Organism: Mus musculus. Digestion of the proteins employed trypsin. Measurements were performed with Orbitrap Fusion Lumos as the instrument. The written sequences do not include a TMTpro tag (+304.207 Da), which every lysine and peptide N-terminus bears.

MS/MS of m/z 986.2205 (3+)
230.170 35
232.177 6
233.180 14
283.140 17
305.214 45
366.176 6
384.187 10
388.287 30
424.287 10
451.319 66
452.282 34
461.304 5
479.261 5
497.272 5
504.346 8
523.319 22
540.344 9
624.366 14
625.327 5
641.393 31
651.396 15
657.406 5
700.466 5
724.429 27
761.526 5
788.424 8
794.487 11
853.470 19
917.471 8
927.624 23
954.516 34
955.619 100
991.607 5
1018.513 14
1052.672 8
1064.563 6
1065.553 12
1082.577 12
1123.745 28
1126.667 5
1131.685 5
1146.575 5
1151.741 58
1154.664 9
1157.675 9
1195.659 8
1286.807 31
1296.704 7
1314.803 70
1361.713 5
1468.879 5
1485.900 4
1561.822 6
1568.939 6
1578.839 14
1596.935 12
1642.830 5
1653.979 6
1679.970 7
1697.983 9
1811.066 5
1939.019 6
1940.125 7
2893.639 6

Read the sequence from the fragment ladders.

With m/z 986.2205 and charge 3+, the precursor has a neutral mass of 2955.640 Da.

y ladder (C-terminus first), start = water + proton (19.018):
y1 451.319: +432.301 = K(+304.21)
y2 641.393: +190.074 = W(+3.99)
y3 788.424: +147.031 = M(+15.99)
y4 917.471: +129.047 = E
y5 1018.513: +101.042 = T
y6 1146.575: +128.062 = Q
y? 1642.830: +496.255 = an open gap
Last y ion to MH+: 1313.82 = an open gap

Reading from the N-terminal end, the b series starts at a proton (1.007):
b1 452.282: +451.275 = F with the terminal +304.21
b2 523.319: +71.037 = A
b3 955.619: +432.300 = K(+304.21)
b4 1052.672: +97.053 = P
b5 1151.741: +99.069 = V
b6 1314.803: +163.062 = Y
b8 1468.879: +154.076 = possibly G + P
b9 1596.935: +128.056 = Q
b10 1697.983: +101.048 = T
b11 1811.066: +113.083 = L/I

Result: FAKPVY<154.076>QTLQTEM[Oxidation]W[Trp->Kynurenin]K, incomplete where a mass is shown. I and L are not distinguished.

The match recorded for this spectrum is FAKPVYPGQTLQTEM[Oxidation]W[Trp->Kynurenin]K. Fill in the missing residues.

154.076 Da is PG, whose residues add up to 154.074.
Peptide mass: 2955.635 Da (calculated).

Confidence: 90%
Fragment matches: 283.140 = int(PGQ), 305.214 = intact tag, 384.187 = int(PGQT), 424.287 = a1, 451.319 = y1, 452.282 = b1, 497.272 = int(PGQTL), 504.346 = int(AK), 523.319 = b2, 624.366 = y2-NH3, 625.327 = int(PGQTLQ), 641.393 = y2, 700.466 = int(AKPV), 724.429 = y3-CH4SO, 788.424 = y3, 853.470 = y4-CH4SO, 917.471 = y4, 927.624 = a3, 954.516 = y5-CH4SO, 955.619 = b3, 1018.513 = y5, 1052.672 = b4, 1082.577 = y6-CH4SO, 1123.745 = a5, 1146.575 = y6, 1151.741 = b5, 1195.659 = y7-CH4SO, 1286.807 = a6, 1296.704 = y8-CH4SO, 1314.803 = b6, 1468.879 = b8, 1568.939 = a9, 1578.839 = y11-CH4SO, 1596.935 = b9, 1642.830 = y11, 1679.970 = b10-H2O, 1697.983 = b10, 1811.066 = b11